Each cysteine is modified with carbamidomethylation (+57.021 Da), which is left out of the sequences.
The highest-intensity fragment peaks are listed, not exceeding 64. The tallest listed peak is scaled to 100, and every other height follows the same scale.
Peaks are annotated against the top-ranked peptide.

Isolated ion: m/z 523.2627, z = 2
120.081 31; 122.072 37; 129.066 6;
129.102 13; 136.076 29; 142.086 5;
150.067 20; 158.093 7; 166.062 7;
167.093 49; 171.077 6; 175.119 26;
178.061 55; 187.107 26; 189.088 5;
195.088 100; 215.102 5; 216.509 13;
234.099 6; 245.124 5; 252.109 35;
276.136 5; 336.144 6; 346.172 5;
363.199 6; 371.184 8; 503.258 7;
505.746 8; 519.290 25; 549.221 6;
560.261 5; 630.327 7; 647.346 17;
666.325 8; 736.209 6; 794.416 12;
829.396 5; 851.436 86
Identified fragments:
- y1, 175.12
- y3, 363.20
- y5, 519.29
- y6, 647.35
- y7, 794.42
- y8, 851.44
- b2, 195.09
- b3, 252.11
- y1-NH3, 158.09
- y2-NH3, 245.12
- y3-NH3, 346.17
- y6-NH3, 630.33
- b3-H2O, 234.10
- a2, 167.09
- internal-TS-H2O, 171.08
- internal-TS, 189.09
- internal-FQ, 276.14
- imm F, 120.08
Likeliest peptide: GHGFQGVTSR - firm, 99%
PTMs: none
Monoisotopic mass: 1044.5101 Da
Protein: Large ribosomal subunit protein uL3 (rpl3, Q8NKF4)
Taxon: Aspergillus fumigatus

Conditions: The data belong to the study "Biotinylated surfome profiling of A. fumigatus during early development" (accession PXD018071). The sample derives from Aspergillus fumigatus CEA10. Sample details: strain: CEA10; extract: SDS buffer extract. The peptides come from proteins digested with trypsin. Spectra from Q Exactive HF.